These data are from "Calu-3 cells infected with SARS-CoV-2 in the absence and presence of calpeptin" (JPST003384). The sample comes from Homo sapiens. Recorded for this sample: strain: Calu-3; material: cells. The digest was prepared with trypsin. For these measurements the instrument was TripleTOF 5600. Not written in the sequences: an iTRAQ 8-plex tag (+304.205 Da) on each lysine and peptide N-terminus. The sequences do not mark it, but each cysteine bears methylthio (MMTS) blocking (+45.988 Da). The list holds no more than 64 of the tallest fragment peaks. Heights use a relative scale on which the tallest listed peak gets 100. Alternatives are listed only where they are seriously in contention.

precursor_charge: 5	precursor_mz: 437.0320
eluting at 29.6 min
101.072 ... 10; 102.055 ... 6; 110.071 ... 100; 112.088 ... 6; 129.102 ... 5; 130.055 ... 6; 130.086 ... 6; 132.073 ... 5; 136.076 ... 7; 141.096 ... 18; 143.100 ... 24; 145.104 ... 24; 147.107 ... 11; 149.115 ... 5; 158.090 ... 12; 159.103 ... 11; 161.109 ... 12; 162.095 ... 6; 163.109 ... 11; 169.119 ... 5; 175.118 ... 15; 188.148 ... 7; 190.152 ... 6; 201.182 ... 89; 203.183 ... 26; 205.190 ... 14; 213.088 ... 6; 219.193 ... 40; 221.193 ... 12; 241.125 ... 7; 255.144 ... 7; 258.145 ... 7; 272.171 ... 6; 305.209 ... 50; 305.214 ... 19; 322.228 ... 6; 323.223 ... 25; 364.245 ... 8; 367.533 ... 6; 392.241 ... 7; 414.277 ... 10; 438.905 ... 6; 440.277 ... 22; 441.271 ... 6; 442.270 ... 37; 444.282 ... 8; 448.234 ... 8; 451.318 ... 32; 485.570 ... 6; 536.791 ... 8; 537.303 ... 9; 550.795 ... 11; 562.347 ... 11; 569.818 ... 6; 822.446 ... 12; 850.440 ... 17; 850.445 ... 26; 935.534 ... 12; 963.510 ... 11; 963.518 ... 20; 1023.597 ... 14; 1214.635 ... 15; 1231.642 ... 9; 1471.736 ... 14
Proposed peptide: RMEELHNQEMQK, almost certain
PTMs: only the fixed ones
Theoretical neutral mass: 2180.1292 Da
Error: -2.5 ppm
Protein: Splicing factor, proline- and glutamine-rich (SFPQ, P23246)
Protein positions: 548-559
Protein's organism: Homo sapiens
Observed mass: 2180.124 Da
Residues whose order the peaks leave open: R1-E4, M10-Q11
Peak labels:
immonium Q	101.072
immonium E	102.055
immonium H	110.071
immonium R-17	112.088
tag ion	305.214
b6(3+)	367.533
b8(3+)	448.234
y1	451.318
b6(2+)	550.795
y2-17	562.347
y4-17	822.446
b4	850.440
a5	935.534
b5	963.518
b7	1214.635
b9	1471.736